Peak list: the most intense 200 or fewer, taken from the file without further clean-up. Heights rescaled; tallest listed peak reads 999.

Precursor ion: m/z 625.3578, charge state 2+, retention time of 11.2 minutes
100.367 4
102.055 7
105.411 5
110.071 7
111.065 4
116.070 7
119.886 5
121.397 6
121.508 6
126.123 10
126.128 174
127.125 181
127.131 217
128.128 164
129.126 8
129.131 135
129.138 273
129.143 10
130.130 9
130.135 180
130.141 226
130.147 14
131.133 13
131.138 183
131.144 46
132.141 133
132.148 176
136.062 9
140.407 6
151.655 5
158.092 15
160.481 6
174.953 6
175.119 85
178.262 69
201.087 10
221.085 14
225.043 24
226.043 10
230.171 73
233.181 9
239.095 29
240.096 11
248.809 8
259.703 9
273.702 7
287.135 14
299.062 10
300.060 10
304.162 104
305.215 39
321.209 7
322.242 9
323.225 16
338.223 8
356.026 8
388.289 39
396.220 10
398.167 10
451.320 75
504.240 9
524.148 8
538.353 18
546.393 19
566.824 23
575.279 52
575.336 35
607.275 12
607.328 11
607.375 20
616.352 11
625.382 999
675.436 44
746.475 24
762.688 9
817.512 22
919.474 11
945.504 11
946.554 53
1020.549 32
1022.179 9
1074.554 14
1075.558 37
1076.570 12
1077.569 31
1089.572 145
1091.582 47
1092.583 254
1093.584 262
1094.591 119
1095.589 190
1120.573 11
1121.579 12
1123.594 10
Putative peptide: K[+304.2071]LEAAEER
Posterior probability: 0.45
Other contenders: [+304.2071]-KLEAAEER (0.30)
Neutral mass: 1248.701 Da
Annotated peaks (first sequence): 102.055 imm E; 126.123 reporter ion; 126.128 reporter ion; 127.125 reporter ion; 127.131 reporter ion; 128.128 reporter ion; 129.126 reporter ion; 129.131 reporter ion; 129.138 reporter ion; 129.143 reporter ion; 130.130 reporter ion; 130.135 reporter ion; 130.141 reporter ion; 130.147 reporter ion; 131.133 reporter ion; 131.138 reporter ion; 131.144 reporter ion; 132.141 reporter ion; 132.148 reporter ion; 158.092 y1-NH3; 175.119 y1; 287.135 y2-NH3; 304.162 y2; 305.215 intact tag; 504.240 y4; 546.393 b2; 575.279 y5; 616.352 prec-H2O^2; 675.436 b3; 746.475 b4; 817.512 b5; 946.554 b6

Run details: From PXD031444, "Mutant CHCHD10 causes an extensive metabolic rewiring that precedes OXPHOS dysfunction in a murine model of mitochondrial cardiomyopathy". The sample was prepared from Mus musculus. Sample details: material: heart. The digesting enzyme was trypsin. Measured on Orbitrap Fusion Lumos (HCD).